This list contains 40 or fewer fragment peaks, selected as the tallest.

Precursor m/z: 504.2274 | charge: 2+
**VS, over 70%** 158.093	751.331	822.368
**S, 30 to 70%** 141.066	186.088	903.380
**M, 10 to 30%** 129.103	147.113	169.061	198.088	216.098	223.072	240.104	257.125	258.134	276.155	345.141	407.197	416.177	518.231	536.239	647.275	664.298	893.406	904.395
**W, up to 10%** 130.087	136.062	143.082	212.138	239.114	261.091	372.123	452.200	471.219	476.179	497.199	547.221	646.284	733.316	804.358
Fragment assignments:
129.103,y(1)-H2O
130.087,y(1)-NH3
143.082,internal AA
147.113,y(1)
158.093,a(2)
169.061,b(2)-NH3
186.088,b(2)
198.088,internal SQ-H2O
216.098,internal SQ
239.114,b(3)-H2O
257.125,b(3)
261.091,internal EM
276.155,y(2)
345.141,internal SQE
407.197,y(3)
416.177,internal ASQE
476.179,internal SQEM
518.231,y(4)-H2O
536.239,y(4)
646.284,y(5)-H2O
647.275,y(5)-NH3
664.298,y(5)
733.316,y(6)-H2O
751.331,y(6)
804.358,y(7)-H2O
822.368,y(7)
893.406,y(8)
Possible peptides:
1. NAASQEMEK, 0.99
Elemental formula: C39H66N12O17S; Precursor error: +1.3 ppm; Share of listed intensity explained: 77%; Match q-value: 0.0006; Organism: Brucella abortus; Measured neutral mass: 1006.440 Da; Order not fixed by the main ion series: none

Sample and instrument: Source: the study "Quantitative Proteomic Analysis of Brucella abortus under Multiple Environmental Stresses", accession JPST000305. Sampled organism(s): Brucella abortus. Recorded for this sample: strain: 104-M; material: cells. Digestion was done with trypsin. Instrument = Q Exactive.